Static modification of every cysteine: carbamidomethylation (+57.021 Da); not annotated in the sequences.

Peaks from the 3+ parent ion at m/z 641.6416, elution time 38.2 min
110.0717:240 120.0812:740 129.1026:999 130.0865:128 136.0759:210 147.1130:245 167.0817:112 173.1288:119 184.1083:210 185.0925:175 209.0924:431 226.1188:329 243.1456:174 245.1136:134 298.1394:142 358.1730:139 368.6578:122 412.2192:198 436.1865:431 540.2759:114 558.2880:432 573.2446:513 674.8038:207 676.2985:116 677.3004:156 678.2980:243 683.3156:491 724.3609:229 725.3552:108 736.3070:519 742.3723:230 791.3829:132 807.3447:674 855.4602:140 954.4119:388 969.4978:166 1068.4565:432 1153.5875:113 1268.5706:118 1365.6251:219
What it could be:
  NKDSLPSLNFAYHCEK (0.99)
PTMs: only the fixed ones; Molecular formula: C84H127N23O27S; Theoretical neutral mass: 1921.8992 Da; Mass error: +1.9 ppm; Bonds covered: 12 of 15; Protein match: chitinase (LOC116307000, A0A6P8J0J2); Neutral mass: 1921.903 Da
Annotation:
imm(H)	110.0717
imm(F)	120.0812
y(1)-H2O	129.1026
y(1)-NH3	130.0865
imm(Y)	136.0759
y(1)	147.1130
int PS-H2O	167.0817
int PS	185.0925
b(2)-NH3	226.1188
b(2)	243.1456
b(3)	358.1730
y(5) 2+	368.6578
int PSLN	412.2192
y(3)	436.1865
b(5)-H2O	540.2759
b(5)	558.2880
y(4)	573.2446
y(11)-NH3 2+	674.8038
y(11) 2+	683.3156
b(7)-H2O	724.3609
y(5)	736.3070
b(7)	742.3723
y(6)	807.3447
b(8)	855.4602
y(7)	954.4119
b(9)	969.4978
y(8)	1068.4565
y(10)	1268.5706
y(11)	1365.6251

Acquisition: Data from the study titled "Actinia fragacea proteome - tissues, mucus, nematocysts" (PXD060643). Species of origin: Actinia fragacea. The sample: extract: SDT buffer protein extract, trypsin digest. The sample was digested using trypsin. Instrument: Q Exactive HF, HCD.